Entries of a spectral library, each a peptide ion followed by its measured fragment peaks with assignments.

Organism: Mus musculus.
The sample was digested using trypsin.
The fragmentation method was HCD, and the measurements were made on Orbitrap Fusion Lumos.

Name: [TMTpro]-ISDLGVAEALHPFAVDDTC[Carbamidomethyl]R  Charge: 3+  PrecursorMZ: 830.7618
101.320 3
101.392 3
103.618 3
103.926 3
109.702 3
110.071 35 = imm(H)
111.740 4
114.604 3
120.080 6 = imm(F)
123.989 4
136.076 5
138.165 4
142.082 3
146.189 3
146.270 4
158.964 12
175.119 5 = y1
178.258 100
178.268 19
188.379 4
191.164 4
212.103 10
230.171 10
236.048 5
266.007 5
321.155 8
331.176 8
340.162 6
390.306 5 = a1
404.283 6
418.299 11 = b1
436.197 12 = y3
445.271 16
451.321 9
480.788 11
551.225 14 = y4
600.266 9 = y10-H2O++
620.361 14 = b3
623.590 5
628.713 6
634.787 6
666.256 5 = y5
733.439 7 = b4
790.465 29 = b5
889.534 25 = b6
890.719 6
960.565 8 = b7
981.535 13
983.422 10 = y8
1080.478 81 = y9
1089.613 6 = b8
1112.559 5
1160.648 22 = b9
1217.532 8 = y10
1273.733 10 = b10
1323.695 8
1330.626 6 = y11
1634.395 5
Est. probability: 99%

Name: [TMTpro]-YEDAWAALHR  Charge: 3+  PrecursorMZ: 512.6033
102.055 4 = imm(E)
110.071 14 = imm(H)
115.087 1
120.081 7
123.989 1
136.076 3 = imm(Y)
155.093 2
157.134 1
158.092 2 = y1-NH3
159.092 100 = imm(W)
170.060 3
175.119 26 = y1
178.258 14
178.267 3
187.087 9
190.090 2
213.134 1 = y3++
220.645 1
230.129 5 = internal AW-CO
230.171 4
248.654 4 = y4++
251.151 3 = internal LH
252.146 4
255.146 4
258.124 3 = internal AW
274.690 5
277.143 2
284.172 3 = y5++
288.204 4
295.152 8 = y2-NH3
298.921 1
305.214 7 = tag ion
312.178 13 = y2
322.187 2 = internal ALH
323.226 3
329.161 2 = internal AWA
345.217 9
355.212 2
365.229 2
368.698 9 = y6-NH3++
376.900 2
388.288 3
393.225 2 = internal AALH
408.236 4 = y3-NH3
410.252 1
425.262 14 = y3
440.284 5 = a1
451.320 9
462.233 2
468.278 21 = b1
479.275 5 = y4-NH3
482.309 3
485.236 2
491.300 2
496.299 49 = y4
519.309 3
524.311 3
546.270 4
548.373 4
550.309 5 = y5-NH3
558.823 2
567.337 73 = y5
567.388 2
569.325 1 = a2
597.321 11 = b2
610.839 2
618.851 2
619.352 2
659.355 2
672.171 1
672.400 2
688.365 6
688.865 7
690.872 4
691.369 8
696.900 1
703.367 2
711.348 3
712.348 86 = b3
712.422 2
734.399 1
746.418 2
747.421 5
753.416 16 = y6
755.391 7 = a4
763.378 2
782.381 2
783.300 2
783.385 68 = b4
824.451 4 = y7
840.407 5
847.430 6
852.400 2
911.442 5
939.484 3 = y8
941.474 3 = a5
969.464 4 = b5
1047.604 2
1068.526 1 = y9
1116.294 1
Est. probability: 99%

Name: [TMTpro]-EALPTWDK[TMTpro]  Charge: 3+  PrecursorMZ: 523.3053
110.071 2
153.102 3
159.092 52 = imm(W)
170.060 7
171.113 13 = internal PT-CO
178.263 4
181.097 4 = internal PT-H2O
187.087 2
199.108 10 = internal PT
225.102 4
230.171 8
260.140 2 = internal TW-CO
270.124 6 = internal TW-H2O
285.087 4
288.135 2 = internal TW
288.204 2
298.119 3
302.114 2 = internal WD
305.215 8 = tag ion
323.225 1
339.182 2
365.228 1
367.177 2 = internal PTW-H2O
368.204 12 = y3-NH3++
376.718 1 = y3++
385.187 1 = internal PTW
388.289 5
403.162 1 = internal TWD
406.263 2 = a1
413.147 1
434.258 28 = b1
450.319 1
451.321 48 = y1
461.305 1
466.764 2 = y5-H2O++
475.768 3 = y5++
477.300 9 = a2
478.781 1
482.205 1
492.778 1
500.215 3 = internal PTWD
504.292 2
505.295 93 = b2
548.337 2 = y2-H2O
565.345 1
566.348 69 = y2
590.385 20 = a3
600.369 1 = b3-H2O
617.377 1
618.379 100 = b3
621.352 2
715.438 2 = b4
734.410 1 = y3-H2O
735.407 1 = y3-NH3
752.428 23 = y3
772.450 3
788.483 2 = a5
798.470 9 = b5-H2O
816.481 12 = b5
835.467 2 = y4-H2O
853.476 10 = y4
863.460 15
932.517 2 = y5-H2O
950.532 2 = y5
Est. probability: 99%

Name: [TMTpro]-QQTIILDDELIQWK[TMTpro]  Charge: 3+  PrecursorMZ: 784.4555
102.055 5 = imm(E)
116.481 6
118.466 4
120.081 5
136.076 7
157.327 5
158.313 4
159.091 6 = imm(W)
160.838 5
178.254 16
178.263 100
197.129 6
199.180 11 = internal II-CO
225.123 6
227.176 7 = internal II
230.171 10
231.061 13 = internal DD
245.076 10 = internal DE
247.991 6
287.148 5
305.216 7 = tag ion
322.688 21
331.695 10
344.145 16 = internal LDD
360.103 17 = internal DDE
372.103 6
373.560 5
374.229 11
379.230 23
388.236 15
388.288 8
433.273 9 = b1
444.778 26
451.320 97 = y1
473.189 12 = internal LDDE
501.319 7
501.817 8
561.331 14 = b2
580.363 6
637.401 70 = y2
644.369 22 = b3-H2O
662.381 37 = b3
748.427 26 = y3-NH3
757.453 11 = b4-H2O
765.456 39 = y3
775.396 8
775.464 81 = b4
843.500 8
888.550 75 = b5
1001.628 16 = b6
1116.667 8 = b7
1117.663 9 = b7 isotope
1231.685 8 = b8
1232.688 9 = b8 isotope
1360.730 21 = b9
1435.322 7
Est. probability: 99%

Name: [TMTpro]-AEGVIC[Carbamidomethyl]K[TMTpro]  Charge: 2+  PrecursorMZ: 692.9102
110.071 7
120.081 13
136.076 2
136.520 3
136.631 3
157.133 4
174.153 2
175.119 6
175.156 4
178.254 4
178.264 14
184.073 3
185.129 7
203.067 3
209.103 2
228.061 4
230.171 48
232.177 9
235.108 5
248.194 4
263.103 2
274.690 4
283.140 3
286.140 3 = internal EGV
291.048 2
298.213 10
305.215 33 = tag ion
323.219 7
348.257 13 = a1
349.456 2
376.252 28 = b1
388.289 13
397.282 6
403.231 3
404.283 3
418.300 4
451.320 49 = y1
455.232 3
477.265 2
477.301 4 = a2
505.258 4
505.295 22 = b2
505.331 3
548.374 19
562.315 19 = b3
569.383 3
580.362 4
611.351 37 = y2
633.390 20 = a4
645.427 25
652.342 12
661.384 34 = b4
663.325 2
667.395 12
670.403 2
673.365 2
684.365 3
724.436 23 = y3
725.441 26
746.476 3 = a5
747.472 4
755.446 5
774.469 18 = b5
775.472 27
804.455 7
804.981 3
805.455 9
824.504 3
844.491 4
852.441 2
873.997 3
875.494 5
876.498 6
880.528 10 = y5
881.528 18
899.404 3
906.498 3
907.513 3
927.398 4
934.500 5 = b6
935.501 11
952.520 6
953.515 7
989.583 3
992.558 4
993.506 2
1009.569 6 = y6
1010.574 17
1071.563 3
1081.609 13
1154.644 3
1155.657 4
1156.658 15
1210.666 7
1211.674 8
1213.666 3
1224.679 5
1225.685 37
1227.694 33
1228.691 100
Est. probability: 99%